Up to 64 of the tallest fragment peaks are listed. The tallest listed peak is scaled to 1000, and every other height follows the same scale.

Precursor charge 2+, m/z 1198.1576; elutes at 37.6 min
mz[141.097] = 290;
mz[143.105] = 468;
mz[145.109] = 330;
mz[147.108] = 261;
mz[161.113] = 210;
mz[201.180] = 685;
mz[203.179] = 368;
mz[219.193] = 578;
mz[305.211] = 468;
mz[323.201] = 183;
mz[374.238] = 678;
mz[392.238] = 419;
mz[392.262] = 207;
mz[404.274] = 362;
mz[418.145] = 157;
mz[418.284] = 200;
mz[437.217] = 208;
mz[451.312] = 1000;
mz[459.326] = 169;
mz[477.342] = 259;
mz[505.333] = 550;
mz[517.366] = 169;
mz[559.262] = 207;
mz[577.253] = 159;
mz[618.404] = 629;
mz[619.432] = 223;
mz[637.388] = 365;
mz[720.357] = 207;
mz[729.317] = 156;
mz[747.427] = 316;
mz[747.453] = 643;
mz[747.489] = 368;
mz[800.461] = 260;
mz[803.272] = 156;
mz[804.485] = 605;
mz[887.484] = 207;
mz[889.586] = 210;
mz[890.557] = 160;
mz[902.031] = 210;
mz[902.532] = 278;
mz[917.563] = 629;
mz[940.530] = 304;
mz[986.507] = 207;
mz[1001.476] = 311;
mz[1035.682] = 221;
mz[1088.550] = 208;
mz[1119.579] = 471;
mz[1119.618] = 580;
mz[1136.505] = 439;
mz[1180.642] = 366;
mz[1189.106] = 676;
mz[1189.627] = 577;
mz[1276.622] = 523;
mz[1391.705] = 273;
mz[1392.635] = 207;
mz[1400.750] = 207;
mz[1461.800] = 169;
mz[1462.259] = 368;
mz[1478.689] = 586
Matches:
- (itraq8)-SILEGLSDSTNSSYWK(itraq8): confident
Elemental formula: C92[13C]14H167N25[15N]2O35 | Calculated monoisotopic mass: 2394.2528 Da | Bonds covered: 13 of 15 | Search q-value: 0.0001 | Source protein: V-type proton ATPase subunit C (Ahy_A06g029519, A0A445CTJ8) | Species: Arachis hypogaea | Measured neutral mass: 2394.301 Da | Order not fixed by the main ion series: S7-D8, N11-S12
Interpreted peaks:
  451.31 y1
  1189.11 prec-18(2+)
  747.45 b4
  618.40 b3
  917.56 b6
  804.49 b5
  1478.69 y10
  1119.62 b8
  1189.63 y7
  505.33 b2
  1276.62 y8
  305.21 intact tag
  392.24 b1
  637.39 y2
  800.46 y3
  477.34 a2
  1088.55 y6
  887.48 y4

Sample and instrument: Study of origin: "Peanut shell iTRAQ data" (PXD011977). The sample was prepared from Arachis hypogaea. Sample conditions: run type: fraction series; material: shell; extract: high-pH reversed-phase peptide fraction; itraq channels: mixed treatment conditions. Enzyme: trypsin. Note that the instrument was TripleTOF 5600.